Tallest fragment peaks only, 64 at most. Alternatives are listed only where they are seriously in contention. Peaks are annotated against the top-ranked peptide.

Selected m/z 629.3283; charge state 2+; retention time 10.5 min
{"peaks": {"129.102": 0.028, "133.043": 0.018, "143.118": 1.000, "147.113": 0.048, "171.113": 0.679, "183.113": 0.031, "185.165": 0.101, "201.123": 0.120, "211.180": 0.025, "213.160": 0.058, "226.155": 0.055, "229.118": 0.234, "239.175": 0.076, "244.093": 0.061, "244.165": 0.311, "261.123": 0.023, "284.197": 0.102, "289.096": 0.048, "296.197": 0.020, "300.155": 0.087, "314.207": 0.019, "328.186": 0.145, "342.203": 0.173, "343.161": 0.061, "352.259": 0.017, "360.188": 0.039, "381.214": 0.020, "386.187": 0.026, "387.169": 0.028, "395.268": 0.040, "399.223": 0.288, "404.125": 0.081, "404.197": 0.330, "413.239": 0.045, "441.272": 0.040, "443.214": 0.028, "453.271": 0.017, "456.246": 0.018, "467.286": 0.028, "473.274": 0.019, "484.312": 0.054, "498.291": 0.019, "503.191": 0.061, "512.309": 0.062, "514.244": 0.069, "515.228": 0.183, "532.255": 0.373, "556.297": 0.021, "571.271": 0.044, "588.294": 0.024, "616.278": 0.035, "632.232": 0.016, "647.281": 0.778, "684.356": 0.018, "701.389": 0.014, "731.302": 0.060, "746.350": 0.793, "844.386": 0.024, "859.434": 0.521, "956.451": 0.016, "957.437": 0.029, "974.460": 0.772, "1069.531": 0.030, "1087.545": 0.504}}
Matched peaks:
147.113 y1 +K
244.165 y2 +P
404.197 y3 +C[Carbamidomethyl]
532.255 y4 +Q
647.281 y5 +D
746.350 y6 +V
859.434 y7 +L
974.460 y8 +D
1087.545 y9 +L
171.113 b2 +AV
284.197 b3 +L
399.223 b4 +D
512.309 b5 +L
129.102 y1-H2O
226.155 y2-H2O
386.187 y3-H2O
387.169 y3-NH3
514.244 y4-H2O
515.228 y4-NH3
956.451 y8-H2O
957.437 y8-NH3
1069.531 y9-H2O
381.214 b4-H2O
143.118 a2
484.312 a5
185.165 internal-VL-CO
201.123 internal-LD-CO
213.160 internal-VL
229.118 internal-LD
244.093 internal-DQ
289.096 internal-QC[Carbamidomethyl]
328.186 internal-VLD
342.203 internal-LDL
343.161 internal-VDQ
404.125 internal-DQC[Carbamidomethyl]
441.272 internal-VLDL
443.214 internal-DLVD
456.246 internal-LVDQ
503.191 internal-VDQC[Carbamidomethyl]
133.043 imm C(cam)
Candidates: {"AVLDLVDQC[Carbamidomethyl]PK": "99%"}
Chemical formula: C54H92N14O18S | Mass error: -1.1 ppm | Intensity explained: 92% | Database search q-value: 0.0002

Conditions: Recorded for this sample: material: cells. Enzyme used for proteolysis: trypsin. Acquisition instrument: Orbitrap Fusion Lumos.